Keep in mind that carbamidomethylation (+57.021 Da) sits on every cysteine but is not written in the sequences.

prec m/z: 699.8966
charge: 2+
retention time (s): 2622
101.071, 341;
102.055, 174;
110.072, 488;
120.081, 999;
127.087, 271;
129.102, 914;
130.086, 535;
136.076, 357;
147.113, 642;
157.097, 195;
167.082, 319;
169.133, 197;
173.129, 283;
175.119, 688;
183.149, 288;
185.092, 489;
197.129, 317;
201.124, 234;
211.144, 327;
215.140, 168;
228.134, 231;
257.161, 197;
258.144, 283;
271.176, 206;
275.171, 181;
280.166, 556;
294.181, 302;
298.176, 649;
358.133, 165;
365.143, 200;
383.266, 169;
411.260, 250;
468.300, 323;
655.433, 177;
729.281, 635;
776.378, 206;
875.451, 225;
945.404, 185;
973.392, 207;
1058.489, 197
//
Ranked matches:
1. LPSILVDEASVQK	confident, 99%
Modifications: none
Calculated mass: 1397.7766 Da
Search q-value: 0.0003
Measured neutral mass: 1397.779 Da
Residues the ladder does not order: L1-P2, D7-V11
Ions assigned: 147.113 is y1+ +K, 275.171 is y2+ +Q, 776.378 is y7+, 875.451 is y8+ +V, 211.144 is b2+ +LP, 298.176 is b3+ +S, 411.260 is b4+ +I, 129.102 is y1-H2O+, 130.086 is y1-NH3+, 257.161 is y2-H2O+, 258.144 is y2-NH3+, 280.166 is b3-H2O+, 183.149 is a2+, 383.266 is a4+, 101.071 is imm(Q), 102.055 is imm(E)

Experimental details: The protein sample was treated with trypsin for digestion. How were the ions fragmented? By HCD.